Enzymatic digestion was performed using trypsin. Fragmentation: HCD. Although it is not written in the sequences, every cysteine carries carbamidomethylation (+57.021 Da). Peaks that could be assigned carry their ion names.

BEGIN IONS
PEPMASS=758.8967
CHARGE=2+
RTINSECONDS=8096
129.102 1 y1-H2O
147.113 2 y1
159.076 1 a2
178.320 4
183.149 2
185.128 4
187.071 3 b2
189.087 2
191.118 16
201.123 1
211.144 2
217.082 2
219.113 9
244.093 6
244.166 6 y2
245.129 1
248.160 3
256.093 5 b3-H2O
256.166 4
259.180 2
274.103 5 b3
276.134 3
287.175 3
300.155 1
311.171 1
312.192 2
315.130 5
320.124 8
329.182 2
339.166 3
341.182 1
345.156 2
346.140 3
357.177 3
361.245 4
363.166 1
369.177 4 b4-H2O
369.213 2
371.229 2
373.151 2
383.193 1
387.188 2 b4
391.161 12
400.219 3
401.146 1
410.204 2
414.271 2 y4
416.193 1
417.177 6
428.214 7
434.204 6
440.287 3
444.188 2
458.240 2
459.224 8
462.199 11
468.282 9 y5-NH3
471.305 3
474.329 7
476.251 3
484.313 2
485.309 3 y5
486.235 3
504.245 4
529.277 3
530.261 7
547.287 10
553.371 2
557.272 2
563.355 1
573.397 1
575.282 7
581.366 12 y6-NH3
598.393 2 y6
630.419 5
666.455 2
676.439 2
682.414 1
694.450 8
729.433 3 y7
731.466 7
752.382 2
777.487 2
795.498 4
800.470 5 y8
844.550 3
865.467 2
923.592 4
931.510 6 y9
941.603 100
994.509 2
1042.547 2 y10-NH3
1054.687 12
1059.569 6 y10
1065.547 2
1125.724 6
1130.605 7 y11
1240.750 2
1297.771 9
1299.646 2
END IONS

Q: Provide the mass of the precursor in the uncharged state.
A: 1515.779 Da, obtained as 2 × (m/z − 1.00728).

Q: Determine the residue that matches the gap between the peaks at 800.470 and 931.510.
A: That is a gap of 131.040, so it matches methionine (M) (residue mass 131.040).

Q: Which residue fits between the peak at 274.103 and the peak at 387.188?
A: Subtraction gives 113.085, which matches the residue mass of leucine or isoleucine (L/I) (113.084).

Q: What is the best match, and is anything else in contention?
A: DASLAQMAMIAGLPK
Certainty: very high, 99%
Next best: none
Probably mixed in: AFGDALPLTGVILTK, charge 2, m/z 758.44; its peaks: b2 219.11, y2 248.16, b3 276.13, y3 361.25, b4 391.16, b5 462.20, y4 474.33, y5 573.40, b6 575.28, y6 630.42, y7 731.47, y8 844.55, y9 941.60, y10 1054.69, y11 1125.72, y12 1240.75, y13 1297.77